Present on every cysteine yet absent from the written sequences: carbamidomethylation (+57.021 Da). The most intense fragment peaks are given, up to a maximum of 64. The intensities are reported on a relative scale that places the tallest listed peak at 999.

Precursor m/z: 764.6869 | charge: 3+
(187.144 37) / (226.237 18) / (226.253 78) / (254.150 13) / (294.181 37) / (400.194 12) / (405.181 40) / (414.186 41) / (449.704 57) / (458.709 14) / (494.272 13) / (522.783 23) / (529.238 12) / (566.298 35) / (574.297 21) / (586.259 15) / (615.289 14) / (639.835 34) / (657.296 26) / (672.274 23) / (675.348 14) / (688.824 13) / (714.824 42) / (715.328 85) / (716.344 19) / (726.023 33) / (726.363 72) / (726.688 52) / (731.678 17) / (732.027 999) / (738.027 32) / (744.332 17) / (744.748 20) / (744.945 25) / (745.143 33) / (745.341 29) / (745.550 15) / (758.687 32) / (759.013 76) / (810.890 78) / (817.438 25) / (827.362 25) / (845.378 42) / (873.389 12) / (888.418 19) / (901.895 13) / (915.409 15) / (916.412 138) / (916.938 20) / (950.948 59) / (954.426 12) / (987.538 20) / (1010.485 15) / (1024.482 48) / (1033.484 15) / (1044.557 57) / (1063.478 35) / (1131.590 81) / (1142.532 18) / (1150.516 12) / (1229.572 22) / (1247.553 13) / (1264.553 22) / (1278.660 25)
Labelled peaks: y2 = 294.18 | y5 = 672.27 | y7 = 915.41 | y10 = 1142.53 | y11 = 1229.57 | y11 2+ = 615.29 | y12 2+ = 688.82 | b3 = 400.19 | b4 = 529.24 | b5 = 586.26 | b6 = 657.30 | b7 = 744.33 | b8 = 845.38 | b9 = 916.41 | b9 2+ = 458.71 | b10 = 1063.48 | b11 = 1150.52 | b13 = 1264.55 | b16 2+ = 810.89 | y5-H3PO4 = 574.30 | y7-H3PO4 = 817.44 | y8-H2O = 1010.49 | y9-H3PO4 = 987.54 | y9-H3PO4 2+ = 494.27 | y10-H3PO4 = 1044.56 | y10-H3PO4 2+ = 522.78 | y11-H3PO4 = 1131.59 | y11-H3PO4 2+ = 566.30 | y12-H3PO4 = 1278.66 | y12-H3PO4 2+ = 639.84 | y13-H3PO4 2+ = 675.35 | y13-H2O 2+ = 715.33 | b8-H2O = 827.36 | b8-H2O 2+ = 414.19 | b9-H2O 2+ = 449.70 | b19-H3PO4 2+ = 950.95 | b20-H3PO4 2+ = 1024.48 | a9 = 888.42 | precursor-H3PO4 3+ = 732.03 | precursor-H2O 3+ = 758.69 | precursor-NH3 3+ = 759.01
Match: RNEEGASTAFSGGLSRPNS[Phospho]FK
Certainty: 98%
Modifications: phosphorylation on S19
Elemental formula: C93H147N30O36P
Calculated monoisotopic mass: 2291.0332 Da
Precursor error: +2.5 ppm
Stretches of unproven order: R1-E3, S15-R16, P17-S19, F20-K21

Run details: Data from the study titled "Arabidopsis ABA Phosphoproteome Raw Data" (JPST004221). Organism: Arabidopsis thaliana. Experimental condition: strain: Col-0; genotype: wild type; material: root; treatment: abscisic acid (ABA); dose: 50 µM; time: 0 min; extract: phosphopeptide enrichment (HAMMOC). Proteins were cut into peptides with trypsin. Peptides were fragmented with HCD and the spectra were recorded on Q Exactive.